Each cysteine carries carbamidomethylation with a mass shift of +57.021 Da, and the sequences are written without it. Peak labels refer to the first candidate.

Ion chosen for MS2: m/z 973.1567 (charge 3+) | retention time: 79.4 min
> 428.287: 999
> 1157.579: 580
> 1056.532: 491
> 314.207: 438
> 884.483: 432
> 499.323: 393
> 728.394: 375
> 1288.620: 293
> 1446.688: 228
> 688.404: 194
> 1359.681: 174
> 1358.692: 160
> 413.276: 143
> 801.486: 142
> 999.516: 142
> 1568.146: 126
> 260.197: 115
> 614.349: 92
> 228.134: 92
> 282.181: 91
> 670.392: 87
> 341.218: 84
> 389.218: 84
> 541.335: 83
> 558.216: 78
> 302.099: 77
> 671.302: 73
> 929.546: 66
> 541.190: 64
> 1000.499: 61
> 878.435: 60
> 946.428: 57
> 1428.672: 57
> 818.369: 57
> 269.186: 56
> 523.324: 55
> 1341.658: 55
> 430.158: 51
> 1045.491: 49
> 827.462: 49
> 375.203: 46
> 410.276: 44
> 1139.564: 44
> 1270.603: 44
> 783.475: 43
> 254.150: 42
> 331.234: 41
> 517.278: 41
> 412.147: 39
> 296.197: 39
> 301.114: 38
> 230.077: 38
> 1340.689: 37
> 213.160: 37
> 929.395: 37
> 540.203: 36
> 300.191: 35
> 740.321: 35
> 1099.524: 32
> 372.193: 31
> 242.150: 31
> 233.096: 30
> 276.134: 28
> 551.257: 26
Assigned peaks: 260.197 [y2], 331.234 [y3], 428.287 [y4], 499.323 [y5], 614.349 [y6], 728.394 [y7], 827.462 [y8], 884.483 [y9], 999.516 [y10], 1056.532 [y11], 1157.579 [y12], 1288.620 [y13], 1446.688 [y15], 314.207 [b3], 413.276 [b4], 541.335 [b5], 688.404 [b6], 801.486 [b7], 929.546 [b8], 1358.692 [b12], 410.276 [y4-H2O], 1139.564 [y12-H2O], 1270.603 [y13-H2O], 1428.672 [y15-H2O], 296.197 [b3-H2O], 523.324 [b5-H2O], 670.392 [b6-H2O], 783.475 [b7-H2O], 1340.689 [b12-H2O], 1341.658 [b12-NH3], 213.160 [internal IV], 228.134 [internal VQ], 230.077 [internal ND], 233.096 [internal MT], 242.150 [internal LQ], 276.134 [internal QF], 282.181 [internal PAL], 301.114 [internal QDG], 302.099 [internal DGE], 341.218 [internal IVQ], 375.203 [internal VQF], 389.218 [internal QFL], 430.158 [internal QDGE], 517.278 [internal QFLQ]
Candidate sequences:
1. SLIVQFLQQDGEISAMTGDGVNDAPALK (confidence 99%)
PTMs: none; Molecular formula: C126H205N33O44S; Calculated monoisotopic mass: 2916.4539 Da; Mass error: -1.9 ppm; Bond coverage: 20 of 27; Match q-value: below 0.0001; Source protein: Calcium-transporting ATPase (SMA1, Q27779); Location: 687-714; Organism: Schistosoma mansoni; Measured neutral mass: 2916.448 Da

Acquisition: Source organism: Schistosoma mansoni. Enzyme used for proteolysis: trypsin.